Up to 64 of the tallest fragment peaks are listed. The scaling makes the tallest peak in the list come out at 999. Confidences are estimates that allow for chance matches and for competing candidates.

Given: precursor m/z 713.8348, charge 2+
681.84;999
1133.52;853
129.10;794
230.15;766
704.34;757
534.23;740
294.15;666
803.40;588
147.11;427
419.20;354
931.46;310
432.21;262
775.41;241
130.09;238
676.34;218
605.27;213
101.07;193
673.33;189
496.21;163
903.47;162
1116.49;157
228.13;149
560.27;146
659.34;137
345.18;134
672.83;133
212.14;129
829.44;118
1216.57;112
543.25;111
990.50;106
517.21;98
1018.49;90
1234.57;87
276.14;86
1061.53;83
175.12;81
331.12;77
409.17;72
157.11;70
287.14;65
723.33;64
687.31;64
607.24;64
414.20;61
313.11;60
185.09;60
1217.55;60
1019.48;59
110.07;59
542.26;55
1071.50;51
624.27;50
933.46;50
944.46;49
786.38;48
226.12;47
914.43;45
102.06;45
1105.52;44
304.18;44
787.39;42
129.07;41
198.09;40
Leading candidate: RFDDAVVQSDM[Oxidation]K
Conf.: 99%
Error: -0.5 ppm
Cleavages seen: 10 of 11
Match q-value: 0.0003
Source protein: Heat shock cognate 71 kDa protein (HSPA8, P11142)
Position in protein: 77-88
Residues the ladder does not order: R1-F2
Annotated peaks: Q immonium (101.07); y1-H2O (129.10); y1-NH3 (130.09); y1 (147.11); int VQ (228.13); y2-CH4SO (230.15); y2-H2O (276.14); y2 (294.15); b2 (304.18); int QSD-H2O (313.11); int QSD (331.12); y3-CH4SO (345.18); y3 (409.17); b3 (419.20); y4-CH4SO (432.21); y4 (496.21); b4-NH3 (517.21); b4 (534.23); y5-CH4SO (560.27); b5 (605.27); y5-NH3 (607.24); y5 (624.27); y6-CH4SO (659.34); a6 (676.34); prec-CH4SO^2+ (681.84); b6-NH3 (687.31); b6 (704.34); y6 (723.33); a7 (775.41); b7-NH3 (786.38); b7 (803.40); y8-CH4SO (829.44); a8 (903.47); b8-NH3 (914.43); b8 (931.46); a9 (990.50); b9 (1018.49); b10-NH3 (1116.49); b10 (1133.52)

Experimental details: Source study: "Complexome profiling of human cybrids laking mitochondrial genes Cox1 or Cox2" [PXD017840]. The analysed material came from Homo sapiens. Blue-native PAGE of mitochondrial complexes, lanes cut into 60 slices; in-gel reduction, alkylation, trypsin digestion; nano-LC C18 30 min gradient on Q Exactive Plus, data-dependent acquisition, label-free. The sample: run type: fraction series; strain: 143B osteosarcoma-derived cybrid; genotype: lacking mitochondrial MT-CO1 (Cox1); extract: blue-native gel slice, in-gel tryptic digest; fraction: 32. The proteins underwent trypsin digestion. Spectra were acquired by HCD fragmentation.